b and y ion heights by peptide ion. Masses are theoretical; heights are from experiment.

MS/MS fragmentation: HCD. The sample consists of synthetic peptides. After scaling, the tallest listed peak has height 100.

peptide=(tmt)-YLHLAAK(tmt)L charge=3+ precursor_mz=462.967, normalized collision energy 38
322.192 = 48 b3(2+)
378.734 = 7 b4(2+)
393.234 = 38 b1
414.252 = 4 b5(2+)
489.360 = 17 y2
506.318 = 100 b2
560.397 = 31 y3
631.434 = 51 y4
643.377 = 37 b3
744.518 = 10 y5

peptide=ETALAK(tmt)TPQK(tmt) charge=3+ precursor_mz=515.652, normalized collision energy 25
231.098 = 5 b2
301.197 = 33 y3(2+)
302.135 = 10 b3
351.721 = 7 y4(2+)
376.276 = 10 y1
415.219 = 5 b4
422.260 = 9 b6(2+)
472.784 = 12 b7(2+)
486.256 = 6 b5
504.334 = 8 y2
530.350 = 41 y5(2+)
565.869 = 43 y6(2+)
601.387 = 100 y3
622.411 = 14 y7(2+)
657.929 = 16 y8(2+)
702.435 = 22 y4
843.514 = 3 b6
944.561 = 8 b7

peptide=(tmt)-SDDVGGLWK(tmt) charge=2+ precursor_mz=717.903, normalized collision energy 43
317.202 = 17 b1
376.276 = 48 y1
432.229 = 39 b2
547.256 = 100 b3
562.355 = 24 y2
646.325 = 11 b4
675.439 = 3 y3
703.346 = 11 b5
732.461 = 2 y4
760.367 = 27 b6
789.482 = 8 y5
873.452 = 8 b7
888.550 = 3 y6

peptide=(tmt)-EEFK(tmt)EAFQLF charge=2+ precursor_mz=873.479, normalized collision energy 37
166.086 = 4 y1
279.170 = 2 y2
359.213 = 11 b1
488.255 = 13 b2
561.316 = 37 b5(2+)
596.834 = 47 b6(2+)
635.324 = 6 b3
670.369 = 54 b7(2+)
734.398 = 100 b8(2+)
790.940 = 18 b9(2+)
992.582 = 3 b4
1111.635 = 2 y7
1121.624 = 5 b5
1192.661 = 5 b6
1258.703 = 2 y8
1339.730 = 5 b7
1387.746 = 2 y9
1467.788 = 1 b8

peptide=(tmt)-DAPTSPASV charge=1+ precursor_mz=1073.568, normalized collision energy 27
345.197 = 26 b1
373.208 = 15 y4
416.234 = 62 b2
460.240 = 5 y5
513.287 = 7 b3
614.335 = 27 b4
658.341 = 37 y7
701.367 = 100 b5
729.378 = 21 y8
798.419 = 2 b6
869.457 = 24 b7
956.489 = 22 b8

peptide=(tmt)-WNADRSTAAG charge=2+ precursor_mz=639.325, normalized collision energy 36
147.076 = 19 y2
218.114 = 8 y3
416.250 = 39 b1
436.732 = 44 b5(2+)
480.248 = 15 b6(2+)
530.292 = 32 b2
530.772 = 24 b7(2+)
562.294 = 100 y6
566.291 = 42 b8(2+)
601.330 = 30 b3
601.809 = 41 b9(2+)
677.321 = 8 y7
716.357 = 90 b4
748.358 = 24 y8
862.401 = 58 y9